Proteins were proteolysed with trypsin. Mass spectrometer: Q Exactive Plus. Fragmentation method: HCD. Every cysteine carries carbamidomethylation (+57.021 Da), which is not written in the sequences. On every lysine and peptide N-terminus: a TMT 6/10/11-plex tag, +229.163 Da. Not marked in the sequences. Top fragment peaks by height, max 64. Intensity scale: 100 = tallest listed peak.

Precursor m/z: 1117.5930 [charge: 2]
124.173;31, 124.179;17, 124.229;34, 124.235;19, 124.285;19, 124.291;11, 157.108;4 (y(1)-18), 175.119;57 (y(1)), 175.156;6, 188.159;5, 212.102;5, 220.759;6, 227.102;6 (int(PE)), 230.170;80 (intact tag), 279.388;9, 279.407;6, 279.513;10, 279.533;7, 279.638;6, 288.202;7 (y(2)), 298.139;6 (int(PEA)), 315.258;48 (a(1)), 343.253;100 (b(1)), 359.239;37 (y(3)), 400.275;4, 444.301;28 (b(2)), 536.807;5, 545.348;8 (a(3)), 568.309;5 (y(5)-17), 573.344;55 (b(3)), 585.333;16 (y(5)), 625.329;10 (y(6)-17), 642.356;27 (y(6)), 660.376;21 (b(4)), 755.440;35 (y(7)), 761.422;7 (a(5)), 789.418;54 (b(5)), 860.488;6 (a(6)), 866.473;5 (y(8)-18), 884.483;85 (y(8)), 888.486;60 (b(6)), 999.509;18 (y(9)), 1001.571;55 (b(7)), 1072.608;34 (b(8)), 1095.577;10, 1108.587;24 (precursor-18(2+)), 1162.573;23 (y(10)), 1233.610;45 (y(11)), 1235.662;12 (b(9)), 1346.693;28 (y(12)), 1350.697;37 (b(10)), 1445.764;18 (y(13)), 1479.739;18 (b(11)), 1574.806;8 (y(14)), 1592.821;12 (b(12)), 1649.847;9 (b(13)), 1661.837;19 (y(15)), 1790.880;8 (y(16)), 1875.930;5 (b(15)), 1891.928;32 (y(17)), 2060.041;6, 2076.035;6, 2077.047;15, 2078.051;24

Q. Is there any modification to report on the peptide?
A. No modification to report.

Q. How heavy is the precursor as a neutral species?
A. The neutral mass is 2233.171 Da, from (m/z − 1.00728) × 2.

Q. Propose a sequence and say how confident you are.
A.
- ITESEVIAYDELGPEAIR	99%

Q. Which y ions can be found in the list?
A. y1, y2, y3, y5, y6, y7, y8, y9, y10, y11, y12, y13, y14, y15, y16 and y17.

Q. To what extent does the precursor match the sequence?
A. Taking 1117.5913 as the calculated m/z, the error equals +1.5 ppm.

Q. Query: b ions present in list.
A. b1, b2, b3, b4, b5, b6, b7, b8, b9, b10, b11, b12, b13 and b15.